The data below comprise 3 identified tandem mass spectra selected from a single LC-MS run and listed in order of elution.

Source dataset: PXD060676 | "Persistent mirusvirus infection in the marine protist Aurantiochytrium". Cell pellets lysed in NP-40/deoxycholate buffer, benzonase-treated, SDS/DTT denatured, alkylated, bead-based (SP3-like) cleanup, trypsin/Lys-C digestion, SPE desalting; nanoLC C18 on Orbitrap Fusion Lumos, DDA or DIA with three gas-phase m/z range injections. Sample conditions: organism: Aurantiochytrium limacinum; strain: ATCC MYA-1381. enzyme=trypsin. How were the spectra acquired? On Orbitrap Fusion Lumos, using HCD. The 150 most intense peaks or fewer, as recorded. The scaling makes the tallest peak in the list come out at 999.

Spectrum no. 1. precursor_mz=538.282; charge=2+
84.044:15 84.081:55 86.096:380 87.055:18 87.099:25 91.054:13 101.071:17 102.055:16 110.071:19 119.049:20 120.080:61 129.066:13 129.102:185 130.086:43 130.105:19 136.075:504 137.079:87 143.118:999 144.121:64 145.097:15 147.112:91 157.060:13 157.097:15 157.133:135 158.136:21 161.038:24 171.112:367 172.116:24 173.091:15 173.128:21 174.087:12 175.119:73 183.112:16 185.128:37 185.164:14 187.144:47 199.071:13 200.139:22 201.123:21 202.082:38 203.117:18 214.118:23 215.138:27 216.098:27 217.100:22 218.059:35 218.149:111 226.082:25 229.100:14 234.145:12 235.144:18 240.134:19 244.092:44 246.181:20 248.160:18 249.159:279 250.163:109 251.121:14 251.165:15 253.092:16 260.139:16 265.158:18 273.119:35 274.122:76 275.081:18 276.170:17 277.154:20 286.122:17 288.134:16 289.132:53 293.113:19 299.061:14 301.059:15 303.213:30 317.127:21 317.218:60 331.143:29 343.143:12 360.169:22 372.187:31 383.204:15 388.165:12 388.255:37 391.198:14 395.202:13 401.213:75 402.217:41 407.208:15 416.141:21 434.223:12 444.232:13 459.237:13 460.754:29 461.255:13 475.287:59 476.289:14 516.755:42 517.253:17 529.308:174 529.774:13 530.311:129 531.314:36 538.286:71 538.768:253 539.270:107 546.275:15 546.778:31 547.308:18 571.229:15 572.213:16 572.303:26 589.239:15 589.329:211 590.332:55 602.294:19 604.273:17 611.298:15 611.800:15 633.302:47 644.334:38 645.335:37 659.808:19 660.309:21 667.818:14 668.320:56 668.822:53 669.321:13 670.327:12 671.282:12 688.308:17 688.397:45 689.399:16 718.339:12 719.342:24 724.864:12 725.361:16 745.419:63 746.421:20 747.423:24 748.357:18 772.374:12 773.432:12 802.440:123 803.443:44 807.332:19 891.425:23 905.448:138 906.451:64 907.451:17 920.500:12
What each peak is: y1 (147.112); y2 (218.149); y3 (317.218); y4 (388.255); y5 (475.287); y6 (589.329); y7 (688.397); y8 (745.419); y9 (802.440); y10 (905.448); b2 (171.112); b3 (274.122); b4 (331.143); b5 (388.165); b8 (688.308); y1-H2O (129.102); y1-NH3 (130.086); y2-H2O (200.139); y2-NH3 (201.123); y6-NH3 (572.303); b8-NH3 (671.282); a2 (143.118); a5 (360.169); a8 (660.309); int GV (157.097); int CG (161.038); int NS-CO (174.087); int NS (202.082); int VN (214.118); int LC (217.100); int CGG (218.059); int NSA (273.119); int CGGV (317.127); int VNSA (372.187); imm K-NH3 (84.081); imm L/I (86.096); imm N (87.055); imm L/I M+1 (87.099); y1-H2O M+1 (130.105); a2 M+1 (144.121); b2 M+1 (172.116); y5 M+1 (476.289); y6 M+1 (590.332); y7 M+1 (689.399); y8 M+1 (746.421); y9 M+1 (803.443); y10 M+1 (906.451); y10 M+2 (907.451)
Proposed peptide: GLCGGVNSAVAK - 99%

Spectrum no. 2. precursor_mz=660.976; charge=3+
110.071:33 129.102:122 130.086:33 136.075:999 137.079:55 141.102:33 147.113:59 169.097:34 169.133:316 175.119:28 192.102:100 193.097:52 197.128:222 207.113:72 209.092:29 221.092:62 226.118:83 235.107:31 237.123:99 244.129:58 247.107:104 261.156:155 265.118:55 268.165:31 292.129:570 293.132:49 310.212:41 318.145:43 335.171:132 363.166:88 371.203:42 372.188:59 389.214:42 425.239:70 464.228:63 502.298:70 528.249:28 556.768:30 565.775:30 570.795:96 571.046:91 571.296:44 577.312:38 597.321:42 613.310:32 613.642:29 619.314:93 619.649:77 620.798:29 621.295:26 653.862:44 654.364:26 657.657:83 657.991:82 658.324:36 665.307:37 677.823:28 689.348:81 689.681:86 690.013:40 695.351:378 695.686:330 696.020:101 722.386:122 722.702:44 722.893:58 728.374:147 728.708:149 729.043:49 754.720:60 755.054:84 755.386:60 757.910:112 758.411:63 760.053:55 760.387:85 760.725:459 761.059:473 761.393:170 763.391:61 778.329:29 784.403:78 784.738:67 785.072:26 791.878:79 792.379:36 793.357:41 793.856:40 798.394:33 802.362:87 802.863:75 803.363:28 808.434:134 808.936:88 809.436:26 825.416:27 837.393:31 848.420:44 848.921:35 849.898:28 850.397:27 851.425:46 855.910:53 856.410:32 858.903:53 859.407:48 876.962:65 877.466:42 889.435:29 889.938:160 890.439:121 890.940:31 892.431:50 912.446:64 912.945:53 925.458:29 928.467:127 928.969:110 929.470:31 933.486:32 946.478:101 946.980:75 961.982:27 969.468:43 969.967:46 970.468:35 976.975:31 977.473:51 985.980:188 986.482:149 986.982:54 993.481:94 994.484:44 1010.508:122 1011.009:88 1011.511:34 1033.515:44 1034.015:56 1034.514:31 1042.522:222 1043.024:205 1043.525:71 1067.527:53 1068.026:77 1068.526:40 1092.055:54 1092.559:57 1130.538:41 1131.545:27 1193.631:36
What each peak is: y1 (175.119); y4 (464.228); y5 (577.312); y6 (763.391); y7 (892.431); y8 (993.481); y9 (1130.538); y9++ (565.775); y13++ (802.362); y14++ (858.903); b2 (265.118); y9-H2O++ (556.768); y10-H2O++ (620.798); y13-H2O++ (793.357); y14-H2O++ (849.898); b2-H2O (247.107); a2 (237.123); imm H (110.071); imm Y (136.075); imm Y M+1 (137.079); y10-H2O++ M+1 (621.295); y13-H2O++ M+1 (793.856); y13++ M+1 (802.863); y13++ M+2 (803.363); y14-H2O++ M+1 (850.397); y14++ M+1 (859.407); y8 M+1 (994.484); y9 M+1 (1131.545)
Proposed peptide: YTITEDQHTEWISCVR - 99%

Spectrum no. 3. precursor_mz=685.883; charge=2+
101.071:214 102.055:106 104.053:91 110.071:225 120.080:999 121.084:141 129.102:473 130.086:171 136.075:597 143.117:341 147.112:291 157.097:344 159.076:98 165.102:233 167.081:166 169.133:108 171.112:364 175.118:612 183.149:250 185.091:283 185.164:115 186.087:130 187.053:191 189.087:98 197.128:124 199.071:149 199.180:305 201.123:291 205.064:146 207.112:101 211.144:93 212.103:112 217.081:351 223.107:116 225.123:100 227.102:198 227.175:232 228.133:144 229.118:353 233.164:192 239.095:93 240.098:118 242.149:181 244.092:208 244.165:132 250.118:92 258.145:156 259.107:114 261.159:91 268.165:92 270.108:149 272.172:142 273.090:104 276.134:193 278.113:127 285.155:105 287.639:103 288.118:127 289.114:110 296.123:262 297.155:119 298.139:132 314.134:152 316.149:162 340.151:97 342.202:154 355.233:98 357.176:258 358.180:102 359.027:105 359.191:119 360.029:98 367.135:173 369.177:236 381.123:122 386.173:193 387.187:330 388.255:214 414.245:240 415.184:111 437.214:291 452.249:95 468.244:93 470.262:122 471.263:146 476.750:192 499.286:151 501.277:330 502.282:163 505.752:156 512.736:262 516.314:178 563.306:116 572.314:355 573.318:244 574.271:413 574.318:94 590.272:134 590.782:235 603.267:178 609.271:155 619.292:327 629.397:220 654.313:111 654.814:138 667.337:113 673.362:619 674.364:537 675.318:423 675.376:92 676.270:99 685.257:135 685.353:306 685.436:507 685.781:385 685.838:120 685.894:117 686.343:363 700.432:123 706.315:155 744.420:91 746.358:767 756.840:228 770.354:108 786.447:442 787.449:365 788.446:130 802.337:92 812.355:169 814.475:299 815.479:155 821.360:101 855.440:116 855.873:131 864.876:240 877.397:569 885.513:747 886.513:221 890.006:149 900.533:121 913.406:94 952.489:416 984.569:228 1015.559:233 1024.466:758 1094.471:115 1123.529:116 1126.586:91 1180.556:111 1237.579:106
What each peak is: y1 (147.112); y4 (388.255); y5 (516.314); y6 (629.397); y7 (700.432); y8 (814.475); y9 (885.513); b2 (171.112); b3 (258.145); b4 (387.187); y1-H2O (129.102); y1-NH3 (130.086); y5-NH3 (499.286); b4-H2O (369.177); b5-H2O (468.244); b7-NH3 (654.313); a2 (143.117); a4 (359.191); imm Q (101.071); imm E (102.055); y8 M+1 (815.479); y9 M+1 (886.513)
Proposed peptide: VASEVANAIQGALK - 99%